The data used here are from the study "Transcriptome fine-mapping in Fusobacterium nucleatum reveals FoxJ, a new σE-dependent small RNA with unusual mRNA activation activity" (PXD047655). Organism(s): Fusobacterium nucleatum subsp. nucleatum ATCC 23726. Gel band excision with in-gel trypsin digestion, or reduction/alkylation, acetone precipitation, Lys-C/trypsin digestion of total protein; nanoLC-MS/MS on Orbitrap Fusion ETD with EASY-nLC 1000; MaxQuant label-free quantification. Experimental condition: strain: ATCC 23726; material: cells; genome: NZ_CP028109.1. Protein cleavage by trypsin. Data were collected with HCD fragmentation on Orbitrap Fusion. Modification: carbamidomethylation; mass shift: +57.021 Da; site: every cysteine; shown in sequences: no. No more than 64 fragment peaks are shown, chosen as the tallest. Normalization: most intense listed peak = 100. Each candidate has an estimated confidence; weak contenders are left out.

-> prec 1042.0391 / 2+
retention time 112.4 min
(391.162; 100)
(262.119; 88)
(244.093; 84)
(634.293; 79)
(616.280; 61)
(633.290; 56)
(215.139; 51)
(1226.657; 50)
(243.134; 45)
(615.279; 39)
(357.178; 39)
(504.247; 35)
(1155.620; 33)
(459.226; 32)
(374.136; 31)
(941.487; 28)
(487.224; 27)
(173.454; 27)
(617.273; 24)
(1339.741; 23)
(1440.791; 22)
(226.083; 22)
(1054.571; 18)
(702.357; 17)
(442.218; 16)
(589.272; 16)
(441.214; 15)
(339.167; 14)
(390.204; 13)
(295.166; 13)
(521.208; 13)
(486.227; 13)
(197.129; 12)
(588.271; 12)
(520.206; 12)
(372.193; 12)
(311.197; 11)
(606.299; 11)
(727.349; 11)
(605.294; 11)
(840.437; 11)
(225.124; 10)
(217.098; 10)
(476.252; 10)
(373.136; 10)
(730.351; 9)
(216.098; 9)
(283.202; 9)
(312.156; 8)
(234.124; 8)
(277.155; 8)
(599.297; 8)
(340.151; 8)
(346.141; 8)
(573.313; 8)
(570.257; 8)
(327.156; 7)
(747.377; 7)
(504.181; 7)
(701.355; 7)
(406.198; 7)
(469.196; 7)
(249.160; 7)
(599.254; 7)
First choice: IASENQTLATITLQNYFR
P(correct): 0.90
Modifications: none; Formula: C92H147N25O30; Theoretical neutral mass: 2082.0746 Da; Precursor error: -5.2 ppm; Intensity explained: 14%; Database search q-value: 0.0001; Neutral mass: 2082.064 Da; Order not fixed by the main ion series: I1-Q6, N15-R18
Peak assignments: 599.297 y4, 727.349 y5, 840.437 y6, 941.487 y7, 1054.571 y8, 1155.620 y9, 1226.657 y10, 1339.741 y11, 1440.791 y12